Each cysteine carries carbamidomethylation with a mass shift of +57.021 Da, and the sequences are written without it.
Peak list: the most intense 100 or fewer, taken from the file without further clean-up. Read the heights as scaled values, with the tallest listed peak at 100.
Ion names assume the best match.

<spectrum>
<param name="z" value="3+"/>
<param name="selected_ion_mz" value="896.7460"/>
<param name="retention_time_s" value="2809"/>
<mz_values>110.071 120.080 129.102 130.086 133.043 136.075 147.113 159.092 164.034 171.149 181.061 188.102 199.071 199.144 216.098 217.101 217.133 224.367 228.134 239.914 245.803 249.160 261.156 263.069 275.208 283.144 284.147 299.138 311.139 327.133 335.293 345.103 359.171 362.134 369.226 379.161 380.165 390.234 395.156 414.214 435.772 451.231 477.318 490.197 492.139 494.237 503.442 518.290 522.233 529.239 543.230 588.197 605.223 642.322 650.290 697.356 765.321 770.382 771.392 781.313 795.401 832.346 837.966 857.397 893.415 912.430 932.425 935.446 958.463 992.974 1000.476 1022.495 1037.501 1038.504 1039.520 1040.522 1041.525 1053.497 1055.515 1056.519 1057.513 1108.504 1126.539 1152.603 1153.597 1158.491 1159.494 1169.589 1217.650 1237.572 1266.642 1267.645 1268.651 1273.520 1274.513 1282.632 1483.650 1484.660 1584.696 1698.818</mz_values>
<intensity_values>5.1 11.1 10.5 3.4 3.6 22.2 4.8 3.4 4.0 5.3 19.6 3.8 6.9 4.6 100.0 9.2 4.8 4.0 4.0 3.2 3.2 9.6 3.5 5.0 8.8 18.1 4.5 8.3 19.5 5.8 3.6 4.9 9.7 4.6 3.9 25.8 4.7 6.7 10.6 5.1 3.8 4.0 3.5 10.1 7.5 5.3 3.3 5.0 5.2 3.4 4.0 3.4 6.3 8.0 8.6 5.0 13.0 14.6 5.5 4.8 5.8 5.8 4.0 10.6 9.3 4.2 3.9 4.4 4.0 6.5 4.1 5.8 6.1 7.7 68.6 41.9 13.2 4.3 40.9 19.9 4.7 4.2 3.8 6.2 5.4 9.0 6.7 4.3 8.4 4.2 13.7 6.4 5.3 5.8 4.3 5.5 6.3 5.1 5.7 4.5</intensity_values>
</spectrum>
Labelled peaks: no ion series assigned
Proposed sequence: not identified

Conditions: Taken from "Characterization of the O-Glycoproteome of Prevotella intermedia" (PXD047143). Source organism: Prevotella intermedia ATCC 25611 = DSM 20706. Sample conditions: strain: ATCC 25611. Peptides were generated by digestion with trypsin. Instrument used: Orbitrap Fusion Lumos.